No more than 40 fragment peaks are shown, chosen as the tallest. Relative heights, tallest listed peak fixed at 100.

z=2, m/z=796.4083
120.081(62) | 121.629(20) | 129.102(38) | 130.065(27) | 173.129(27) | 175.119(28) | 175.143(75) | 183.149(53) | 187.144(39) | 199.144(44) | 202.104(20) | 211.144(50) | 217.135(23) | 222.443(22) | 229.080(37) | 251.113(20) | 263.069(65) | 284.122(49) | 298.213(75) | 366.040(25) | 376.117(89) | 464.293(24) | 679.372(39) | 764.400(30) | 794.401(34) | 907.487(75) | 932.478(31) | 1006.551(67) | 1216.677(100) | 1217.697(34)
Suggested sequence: (ac)-ADM(ox)PIVLDGGTGFLK 0.99
Elemental formula: C71H114N16O23S; Calculated mass: 1590.7963 Da; Precursor mass error: +3.6 ppm; Explained intensity: 45%; Cleavages seen: 7 of 14; From protein: Actin-related protein 2 (ASPBRDRAFT_671079, A0A1L9UPG0); Location: 2-16; Neutral mass: 1590.802 Da; Order taken from the database: A1-D2, P4-I5, G9-T11, G12-K15
Fragment ions: [(464.293, "y4"), (679.372, "y7 +GGT"), (794.401, "y8 +D"), (907.487, "y9 +L"), (1006.551, "y10 +V"), (1216.677, "y12 +PI"), (229.080, "b2 +(ac)-AD"), (376.117, "b3 +M(ox)"), (129.102, "y1-H2O"), (764.400, "precursor-CH4SO^2+"), (120.081, "Imm-F")]

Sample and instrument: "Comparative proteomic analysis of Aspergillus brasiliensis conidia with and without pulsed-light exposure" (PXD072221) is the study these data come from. Biological source: Aspergillus brasiliensis CBS 101740. Experimental condition: strain: CBS 101740; material: conidia; treatment: pulsed light; dose: 1.24 J/cm2. Proteins were digested with trypsin. Spectrometer: Q Exactive HF.